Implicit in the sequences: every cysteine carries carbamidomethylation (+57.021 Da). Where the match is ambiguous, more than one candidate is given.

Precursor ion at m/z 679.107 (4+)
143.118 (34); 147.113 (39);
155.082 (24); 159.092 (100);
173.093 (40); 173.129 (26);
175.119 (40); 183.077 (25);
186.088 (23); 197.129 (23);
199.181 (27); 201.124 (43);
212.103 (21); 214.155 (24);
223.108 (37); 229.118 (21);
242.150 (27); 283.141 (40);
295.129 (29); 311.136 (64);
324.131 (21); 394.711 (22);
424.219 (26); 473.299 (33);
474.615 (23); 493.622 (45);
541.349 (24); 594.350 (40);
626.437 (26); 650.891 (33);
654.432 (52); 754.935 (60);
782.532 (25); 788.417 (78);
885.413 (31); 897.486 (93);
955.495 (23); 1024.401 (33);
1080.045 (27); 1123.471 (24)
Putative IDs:
  EAGALLSYDPNLREPLWPSKEEAK (toss-up, 60%)
Peak labels: 159.092 -> immonium W, 897.486 -> y15^2, 788.417 -> y7, 311.136 -> b4-H2O, 201.124 -> y2-NH3, 173.093 -> a2, 147.113 -> y1, 242.150 -> internal GAL, 1080.045 -> y18^2, 424.219 -> b5-H2O, 183.077 -> b2-H2O, 394.711 -> y7^2

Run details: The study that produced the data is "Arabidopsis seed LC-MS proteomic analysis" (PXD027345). Material from Arabidopsis thaliana was analysed. Sample details: strain: Columbia-0; material: germinating seeds; genotype: wild type; extract: total protein, chloroform/methanol precipitation, tryptic digest. Digestion protease: trypsin. Fragment spectra were generated by HCD and measured on Q Exactive HF.